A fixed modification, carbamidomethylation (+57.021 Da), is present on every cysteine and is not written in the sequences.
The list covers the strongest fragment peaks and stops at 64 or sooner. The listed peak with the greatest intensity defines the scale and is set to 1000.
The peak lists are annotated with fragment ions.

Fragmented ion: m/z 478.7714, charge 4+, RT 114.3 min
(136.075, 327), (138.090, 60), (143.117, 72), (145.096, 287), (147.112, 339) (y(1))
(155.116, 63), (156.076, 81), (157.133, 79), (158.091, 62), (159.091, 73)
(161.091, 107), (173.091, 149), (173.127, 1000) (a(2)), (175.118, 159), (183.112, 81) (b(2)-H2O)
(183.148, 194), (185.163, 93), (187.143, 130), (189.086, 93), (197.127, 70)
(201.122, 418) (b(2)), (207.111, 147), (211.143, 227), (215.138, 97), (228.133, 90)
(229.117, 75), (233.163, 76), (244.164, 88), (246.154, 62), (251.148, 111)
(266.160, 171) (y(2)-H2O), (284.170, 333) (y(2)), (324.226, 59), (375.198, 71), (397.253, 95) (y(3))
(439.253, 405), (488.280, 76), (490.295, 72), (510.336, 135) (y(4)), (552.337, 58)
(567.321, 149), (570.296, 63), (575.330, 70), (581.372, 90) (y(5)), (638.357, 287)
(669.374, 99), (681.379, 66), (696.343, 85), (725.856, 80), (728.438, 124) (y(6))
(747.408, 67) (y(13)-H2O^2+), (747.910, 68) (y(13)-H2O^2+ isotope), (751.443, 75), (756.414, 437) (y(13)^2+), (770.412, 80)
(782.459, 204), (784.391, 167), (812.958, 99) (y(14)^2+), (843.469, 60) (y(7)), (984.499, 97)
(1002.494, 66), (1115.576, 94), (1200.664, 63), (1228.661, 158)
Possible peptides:
- VTSIADRLNVDFALIHK (99%)
Mods: none; Theoretical neutral mass: 1911.0578 Da; Bonds covered: 10 of 16; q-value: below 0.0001; Order not fixed by the main ion series: V1-T2, A5-V10

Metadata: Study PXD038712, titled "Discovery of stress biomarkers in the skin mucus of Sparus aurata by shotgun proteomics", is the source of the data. Derived from Sparus aurata. Recorded for this sample: material: skin mucus; treatment: hypoxia. Digestion: trypsin. Source instrument: Q Exactive.